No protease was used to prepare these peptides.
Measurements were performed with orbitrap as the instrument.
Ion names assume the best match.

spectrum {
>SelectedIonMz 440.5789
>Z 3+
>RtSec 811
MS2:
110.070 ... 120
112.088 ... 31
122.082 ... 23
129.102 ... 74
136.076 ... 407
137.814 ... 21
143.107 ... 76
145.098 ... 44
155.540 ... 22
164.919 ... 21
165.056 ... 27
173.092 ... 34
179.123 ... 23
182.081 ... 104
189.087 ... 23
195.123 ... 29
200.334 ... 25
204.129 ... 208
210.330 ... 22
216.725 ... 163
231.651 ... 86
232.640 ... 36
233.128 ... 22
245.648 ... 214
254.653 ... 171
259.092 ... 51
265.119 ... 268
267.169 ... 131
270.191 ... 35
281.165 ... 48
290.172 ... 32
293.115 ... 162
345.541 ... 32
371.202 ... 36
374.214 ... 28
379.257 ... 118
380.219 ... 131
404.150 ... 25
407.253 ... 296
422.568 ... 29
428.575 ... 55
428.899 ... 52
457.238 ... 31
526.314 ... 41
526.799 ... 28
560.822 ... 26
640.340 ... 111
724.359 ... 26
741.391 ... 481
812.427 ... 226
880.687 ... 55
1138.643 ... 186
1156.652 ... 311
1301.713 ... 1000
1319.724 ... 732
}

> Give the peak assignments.
y1 +Y 182.081 | y5 640.340 | y6 +T 741.391 | y6++ 371.202 | y7 +A 812.427 | y8++ +T 457.238 | b2 +RL 270.191 | b3 +H 407.253 | b3++ 204.129 | b4++ +T 254.653 | b5++ +A 290.172 | b9++ 526.314 | b10 +S 1138.643 | y6-NH3 724.359 | b3-H2O++ 195.123 | b4-H2O++ 245.648 | b5-H2O++ 281.165 | b10-H2O++ 560.822 | a3 379.257 | precursor 1319.724 | int(TA-CO) 145.098 | int(TA) 173.092 | int(TS) 189.087 | imm H 110.070 | imm R-NH3 112.088 | imm Y 136.076

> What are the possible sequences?
RLHTATSRKSY - 0.99

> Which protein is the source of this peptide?
Protein PRRC2A (PRRC2A, P48634), residues 1613 to 1623.

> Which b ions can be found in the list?
b2, b3, b4, b5, b9 and b10.

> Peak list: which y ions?
y1, y5, y6, y7 and y8.